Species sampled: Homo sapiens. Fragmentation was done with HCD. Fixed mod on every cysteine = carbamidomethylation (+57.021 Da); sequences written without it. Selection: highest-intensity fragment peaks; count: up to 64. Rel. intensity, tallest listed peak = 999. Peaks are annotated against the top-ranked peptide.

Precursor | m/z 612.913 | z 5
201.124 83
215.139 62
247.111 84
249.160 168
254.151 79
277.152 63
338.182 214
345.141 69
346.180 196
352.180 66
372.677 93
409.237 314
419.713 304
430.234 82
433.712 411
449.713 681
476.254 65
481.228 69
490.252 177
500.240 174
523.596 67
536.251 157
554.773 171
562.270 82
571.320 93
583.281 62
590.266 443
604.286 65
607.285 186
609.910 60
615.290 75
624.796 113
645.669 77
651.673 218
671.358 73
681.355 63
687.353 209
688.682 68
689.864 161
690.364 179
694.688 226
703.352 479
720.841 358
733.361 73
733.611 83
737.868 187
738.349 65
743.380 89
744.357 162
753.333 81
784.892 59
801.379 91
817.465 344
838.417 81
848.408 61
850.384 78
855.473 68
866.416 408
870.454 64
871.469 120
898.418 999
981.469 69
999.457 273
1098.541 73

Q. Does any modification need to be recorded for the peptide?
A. The answer is no.

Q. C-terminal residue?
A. That is lysine (K).

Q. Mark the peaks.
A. 536.25 = y4+; 607.29 = y5+; 744.36 = y6+; 372.68 = y6++; 801.38 = y7+; 898.42 = y8+; 449.71 = y8++; 999.46 = y9+; 500.24 = y9++; 1098.54 = y10+; 615.29 = y11++; 720.84 = y13++; 784.89 = y14++; 523.60 = y14+++; 651.67 = y18+++; 694.69 = y19+++; 201.12 = b2+; 590.27 = b5+; 703.35 = b6+; 352.18 = b6++; 866.42 = b7+; 433.71 = b7++; 490.25 = b8++; 554.77 = b9++; 583.28 = b10++; 690.36 = b12++; 981.47 = y9-H2O+; 848.41 = b7-H2O+; 624.80 = b11-H2O++; 681.36 = b12-H2O++; 562.27 = a5+; 838.42 = a7+; 215.14 = int. TL

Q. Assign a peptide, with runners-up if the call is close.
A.
1) LSDHHIYLEGTLLKPNMVTPGHACTQK | 99%

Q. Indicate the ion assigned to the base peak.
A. Ion: y8+. m/z: 898.418. Corresponds to the last 8 residues (PGHACTQK), charge 1+.